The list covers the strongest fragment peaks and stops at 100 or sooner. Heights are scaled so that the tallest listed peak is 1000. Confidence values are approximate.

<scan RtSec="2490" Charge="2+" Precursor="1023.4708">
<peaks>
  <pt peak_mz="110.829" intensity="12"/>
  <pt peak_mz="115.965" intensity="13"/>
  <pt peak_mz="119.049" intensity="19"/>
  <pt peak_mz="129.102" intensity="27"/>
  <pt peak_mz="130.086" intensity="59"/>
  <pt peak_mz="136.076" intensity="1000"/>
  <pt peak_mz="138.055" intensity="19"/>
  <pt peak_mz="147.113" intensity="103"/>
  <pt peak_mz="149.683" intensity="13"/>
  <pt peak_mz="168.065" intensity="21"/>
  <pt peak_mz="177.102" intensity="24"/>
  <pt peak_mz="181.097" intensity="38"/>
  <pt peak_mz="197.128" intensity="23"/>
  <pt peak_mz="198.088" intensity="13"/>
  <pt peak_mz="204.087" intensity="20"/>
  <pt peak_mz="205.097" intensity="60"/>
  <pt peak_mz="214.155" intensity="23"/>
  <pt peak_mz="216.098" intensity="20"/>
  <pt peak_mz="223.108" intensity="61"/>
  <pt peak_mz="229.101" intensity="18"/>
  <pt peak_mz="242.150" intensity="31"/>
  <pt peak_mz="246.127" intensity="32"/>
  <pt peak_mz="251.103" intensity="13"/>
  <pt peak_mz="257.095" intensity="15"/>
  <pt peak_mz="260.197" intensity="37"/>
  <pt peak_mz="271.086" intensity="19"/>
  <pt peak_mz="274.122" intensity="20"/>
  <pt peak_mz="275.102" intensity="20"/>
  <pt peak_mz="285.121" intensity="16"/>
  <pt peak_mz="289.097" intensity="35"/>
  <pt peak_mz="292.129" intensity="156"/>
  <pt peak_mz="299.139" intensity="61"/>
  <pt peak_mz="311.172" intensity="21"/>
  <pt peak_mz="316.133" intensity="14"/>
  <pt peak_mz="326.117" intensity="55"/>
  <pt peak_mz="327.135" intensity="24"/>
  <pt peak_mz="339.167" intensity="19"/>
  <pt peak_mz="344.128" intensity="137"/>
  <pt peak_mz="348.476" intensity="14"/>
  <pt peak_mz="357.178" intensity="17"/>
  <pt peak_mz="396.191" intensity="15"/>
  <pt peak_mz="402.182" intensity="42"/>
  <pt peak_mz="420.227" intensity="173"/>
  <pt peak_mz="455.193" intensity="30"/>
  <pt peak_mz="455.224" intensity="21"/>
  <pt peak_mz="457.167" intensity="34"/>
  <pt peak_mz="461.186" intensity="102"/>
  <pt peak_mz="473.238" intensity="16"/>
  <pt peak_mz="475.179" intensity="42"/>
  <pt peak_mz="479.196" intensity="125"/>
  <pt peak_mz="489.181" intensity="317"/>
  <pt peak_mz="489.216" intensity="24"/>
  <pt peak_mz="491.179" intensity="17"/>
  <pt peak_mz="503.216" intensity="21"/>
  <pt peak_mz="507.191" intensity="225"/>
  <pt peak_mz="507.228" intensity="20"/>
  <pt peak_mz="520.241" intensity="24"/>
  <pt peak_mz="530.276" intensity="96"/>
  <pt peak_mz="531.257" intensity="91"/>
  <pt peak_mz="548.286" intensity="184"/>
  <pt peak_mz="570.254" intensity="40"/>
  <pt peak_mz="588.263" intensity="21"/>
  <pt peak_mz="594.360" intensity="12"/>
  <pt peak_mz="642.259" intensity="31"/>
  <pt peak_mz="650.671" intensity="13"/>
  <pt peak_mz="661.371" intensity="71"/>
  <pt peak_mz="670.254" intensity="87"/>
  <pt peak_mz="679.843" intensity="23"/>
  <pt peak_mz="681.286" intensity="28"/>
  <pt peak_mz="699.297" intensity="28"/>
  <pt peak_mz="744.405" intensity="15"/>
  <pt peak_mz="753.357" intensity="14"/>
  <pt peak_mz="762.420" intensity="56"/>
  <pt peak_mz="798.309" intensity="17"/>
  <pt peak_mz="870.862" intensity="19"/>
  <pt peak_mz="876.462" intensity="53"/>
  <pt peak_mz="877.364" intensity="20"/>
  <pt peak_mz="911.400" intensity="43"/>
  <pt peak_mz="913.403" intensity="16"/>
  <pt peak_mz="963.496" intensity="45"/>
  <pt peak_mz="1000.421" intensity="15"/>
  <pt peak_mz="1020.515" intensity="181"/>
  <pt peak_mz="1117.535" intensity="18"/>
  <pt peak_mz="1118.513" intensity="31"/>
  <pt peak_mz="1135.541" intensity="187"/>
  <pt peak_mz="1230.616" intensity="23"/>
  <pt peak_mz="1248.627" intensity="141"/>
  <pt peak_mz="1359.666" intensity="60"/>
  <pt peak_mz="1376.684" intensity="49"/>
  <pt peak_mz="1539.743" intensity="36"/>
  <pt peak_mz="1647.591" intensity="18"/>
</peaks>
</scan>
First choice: C[+39.9949]LSYYQLDGSNTIQC[+57.0215]IK
Posterior probability: 75%
Neutral mass: 2044.927 Da
Identified fragments:
136.08,immonium Y
489.18,b(4)-H2O
507.19,b(4)
1135.54,y(10)
548.29,y(4)
1020.52,y(9)
420.23,y(3)
292.13,internal YQ
1248.63,y(11)
344.13,b(3)
479.20,a(4)
147.11,y(1)
530.28,y(4)-H2O
531.26,y(4)-NH3
670.25,b(5)
661.37,y(5)
299.14,internal YY-CO
223.11,internal SY-CO
1359.67,y(12)-NH3
130.09,y(1)-NH3
762.42,y(6)
326.12,b(3)-H2O
876.46,y(7)
1376.68,y(12)
963.50,y(8)
911.40,b(7)
402.18,internal IQC[+57.0215]
260.20,y(2)
1539.74,y(13)
289.10,internal QC[+57.0215]
246.13,internal C[+57.0215]I-CO
1118.51,y(10)-NH3
242.15,internal QL
642.26,a(5)
455.19,internal YYQ
129.10,y(1)-H2O
520.24,internal YQLD
327.14,internal YY
1230.62,y(11)-H2O
679.84,y(12)-H2O^2
214.16,internal QL-CO
216.10,internal NT
274.12,internal C[+57.0215]I
229.10,a(2)
1117.54,y(10)-H2O
798.31,b(6)
357.18,internal QLD
257.10,b(2)
744.41,y(6)-H2O
316.13,a(3)
251.10,internal SY
198.09,internal NT-H2O

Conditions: The protein sample was treated with trypsin for digestion. For these measurements the instrument was Q Exactive.